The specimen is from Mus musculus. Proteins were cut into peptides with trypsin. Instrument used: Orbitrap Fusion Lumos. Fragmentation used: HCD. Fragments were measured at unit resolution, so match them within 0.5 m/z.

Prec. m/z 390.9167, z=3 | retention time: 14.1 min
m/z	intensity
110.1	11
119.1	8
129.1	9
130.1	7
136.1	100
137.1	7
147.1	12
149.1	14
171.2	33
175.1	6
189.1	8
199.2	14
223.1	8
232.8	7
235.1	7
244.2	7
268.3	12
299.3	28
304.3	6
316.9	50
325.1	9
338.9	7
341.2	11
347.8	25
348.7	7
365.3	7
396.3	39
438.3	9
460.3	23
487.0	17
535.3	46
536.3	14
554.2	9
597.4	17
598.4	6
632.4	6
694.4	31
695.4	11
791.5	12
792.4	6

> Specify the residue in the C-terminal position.
K (lysine).

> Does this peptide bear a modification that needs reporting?
No, there is none to report.

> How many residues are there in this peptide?
11 residues in total.

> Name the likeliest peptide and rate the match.
- VVPLRPAPPPK	95%

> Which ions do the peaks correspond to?
129.1 [y1-H2O], 147.1 [y1], 171.2 [a2], 199.2 [b2], 244.2 [y2], 268.3 [a3], 325.1 [y9 3+], 341.2 [y3], 438.3 [y4 or y8 2+], 487.0 [y9 2+]